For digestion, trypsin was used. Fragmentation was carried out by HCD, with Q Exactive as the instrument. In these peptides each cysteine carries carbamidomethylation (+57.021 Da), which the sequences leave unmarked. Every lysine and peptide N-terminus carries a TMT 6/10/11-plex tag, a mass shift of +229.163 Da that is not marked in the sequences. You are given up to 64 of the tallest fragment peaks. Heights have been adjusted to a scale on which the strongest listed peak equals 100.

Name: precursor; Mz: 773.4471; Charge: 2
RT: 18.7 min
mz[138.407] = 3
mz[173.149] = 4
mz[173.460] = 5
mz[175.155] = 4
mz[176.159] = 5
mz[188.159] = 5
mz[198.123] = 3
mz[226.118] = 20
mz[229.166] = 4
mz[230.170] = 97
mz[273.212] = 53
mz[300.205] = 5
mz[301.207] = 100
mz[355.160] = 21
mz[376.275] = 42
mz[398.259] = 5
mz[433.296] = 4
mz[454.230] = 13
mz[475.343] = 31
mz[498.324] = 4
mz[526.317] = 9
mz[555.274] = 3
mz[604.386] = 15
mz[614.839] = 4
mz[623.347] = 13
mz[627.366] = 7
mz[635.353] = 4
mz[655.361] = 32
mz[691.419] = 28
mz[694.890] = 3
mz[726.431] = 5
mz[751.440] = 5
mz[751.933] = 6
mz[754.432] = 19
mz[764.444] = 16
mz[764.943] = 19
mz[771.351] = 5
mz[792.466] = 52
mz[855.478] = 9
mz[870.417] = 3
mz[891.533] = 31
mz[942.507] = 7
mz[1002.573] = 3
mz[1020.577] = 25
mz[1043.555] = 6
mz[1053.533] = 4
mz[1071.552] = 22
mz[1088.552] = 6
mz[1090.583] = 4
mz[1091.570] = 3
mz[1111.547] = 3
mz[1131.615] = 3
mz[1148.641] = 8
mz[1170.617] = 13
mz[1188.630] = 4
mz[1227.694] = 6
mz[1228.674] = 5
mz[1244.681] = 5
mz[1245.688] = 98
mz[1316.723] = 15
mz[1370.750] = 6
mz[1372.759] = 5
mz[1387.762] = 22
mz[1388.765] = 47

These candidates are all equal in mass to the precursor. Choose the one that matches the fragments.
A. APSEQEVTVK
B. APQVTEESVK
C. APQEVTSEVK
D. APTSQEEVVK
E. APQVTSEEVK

Choice C, APQEVTSEVK. How many b and y ions match? 9 for A, 14 for B, 19 for C, 9 for D and 14 for E.

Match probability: 99%
Fragment matches: {"int(PQ-CO)": 198.123, "int(PQ)": 226.118, "cleaved tag": 230.170, "a1+": 273.212, "b1+": 301.207, "int(PQE)": 355.160, "y1+": 376.275, "b2+": 398.259, "int(PQEV)": 454.230, "y2+": 475.343, "a3+": 498.324, "b3+": 526.317, "int(PQEVT)": 555.274, "y3+": 604.386, "y9-NH3++": 614.839, "y9++": 623.347, "a4+": 627.366, "b4+": 655.361, "y4+": 691.419, "a5+": 726.431, "b5+": 754.432, "parent-H2O++": 764.444, "parent-H2O++ isotope": 764.943, "y5+": 792.466, "b6+": 855.478, "y6+": 891.533, "b7+": 942.507, "y7-H2O+": 1002.573, "y7+": 1020.577, "a8+": 1043.555, "b8-H2O+": 1053.533, "b8+": 1071.552, "y8-NH3+": 1131.615, "y8+": 1148.641, "b9+": 1170.617, "y9+": 1245.688}